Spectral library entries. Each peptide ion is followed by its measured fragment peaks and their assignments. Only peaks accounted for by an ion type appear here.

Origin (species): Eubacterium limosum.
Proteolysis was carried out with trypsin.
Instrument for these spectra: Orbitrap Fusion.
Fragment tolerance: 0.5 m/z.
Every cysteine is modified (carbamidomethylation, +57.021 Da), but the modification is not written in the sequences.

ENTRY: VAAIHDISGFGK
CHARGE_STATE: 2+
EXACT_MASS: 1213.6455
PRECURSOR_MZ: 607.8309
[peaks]
x=204.16 y=9 (y2)
x=242.06 y=18 (b3)
x=327.30 y=8 (a4)
x=355.11 y=11 (b4)
x=408.19 y=8 (y4)
x=430.66 y=27 (y8^2+)
x=487.46 y=39 (y9^2+)
x=492.43 y=26 (b5)
x=495.17 y=13 (y5)
x=522.85 y=68 (y10^2+)
x=558.43 y=46 (y11^2+)
x=598.59 y=48 (precursor-H2O^2+)
x=720.32 y=10 (b7)
x=723.34 y=54 (y7)
x=724.41 y=15 (y7 13C)
x=807.43 y=12 (b8)
x=860.42 y=100 (y8)
x=861.43 y=42 (y8 13C)
x=973.45 y=13 (y9)
x=1044.41 y=11 (y10)
x=1068.54 y=8 (b11)
How sure: 99%

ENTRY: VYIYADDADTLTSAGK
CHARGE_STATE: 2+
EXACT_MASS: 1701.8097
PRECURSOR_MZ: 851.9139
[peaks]
x=262.99 y=17 (b2)
x=362.23 y=16 (y4)
x=376.18 y=24 (b3)
x=463.20 y=33 (y5)
x=511.16 y=12 (a4)
x=539.32 y=12 (b4)
x=576.29 y=15 (y6)
x=582.30 y=13 (a5)
x=610.23 y=23 (b5)
x=611.28 y=7 (b5 13C)
x=664.31 y=7 (y13^2+)
x=677.45 y=17 (y7)
x=720.94 y=82 (y14^2+)
x=725.34 y=18 (b6)
x=726.30 y=5 (b6 13C)
x=792.37 y=34 (y8)
x=793.36 y=10 (y8 13C)
x=840.41 y=13 (b7)
x=842.93 y=46 (precursor-H2O^2+)
x=863.36 y=22 (y9)
x=864.34 y=6 (y9 13C)
x=911.36 y=20 (b8)
x=912.48 y=6 (b8 13C)
x=978.43 y=33 (y10)
x=979.47 y=10 (y10 13C)
x=1026.33 y=17 (b9)
x=1027.43 y=5 (b9 13C)
x=1093.42 y=82 (y11)
x=1094.43 y=30 (y11 13C)
x=1127.40 y=10 (b10)
x=1128.51 y=7 (b10 13C)
x=1164.44 y=85 (y12)
x=1165.45 y=32 (y12 13C)
x=1222.60 y=10 (b11-H2O)
x=1240.47 y=20 (b11)
x=1241.55 y=8 (b11 13C)
x=1309.50 y=5 (y13-H2O)
x=1323.54 y=12 (b12-H2O)
x=1327.52 y=100 (y13)
x=1328.50 y=57 (y13 13C)
x=1341.59 y=16 (b12)
x=1342.54 y=9 (b12 13C)
x=1440.66 y=20 (y14)
x=1441.72 y=15 (y14 13C)
x=1499.55 y=14 (b14)
x=1500.59 y=7 (b14 13C)
How sure: 99%

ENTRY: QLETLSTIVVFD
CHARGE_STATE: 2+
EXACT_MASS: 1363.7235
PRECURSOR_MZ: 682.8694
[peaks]
x=281.10 y=52 (y2)
x=371.15 y=5 (b3)
x=380.14 y=22 (y3)
x=479.34 y=37 (y4)
x=480.37 y=12 (y4 13C)
x=567.30 y=6 (b5-H2O)
x=585.42 y=31 (b5)
x=586.46 y=5 (b5 13C)
x=654.55 y=9 (b6-H2O)
x=672.37 y=16 (b6)
x=673.77 y=49 (precursor-H2O^2+)
x=693.40 y=14 (y6)
x=694.33 y=6 (y6 13C)
x=773.50 y=5 (b7)
x=780.62 y=33 (y7)
x=868.49 y=6 (b8-H2O)
x=886.61 y=47 (b8)
x=887.50 y=22 (b8 13C)
x=967.63 y=5 (b9-H2O)
x=985.60 y=48 (b9)
x=986.68 y=18 (b9 13C)
x=1066.65 y=18 (b10-H2O)
x=1084.75 y=100 (b10)
x=1085.73 y=41 (b10 13C)
How sure: 99%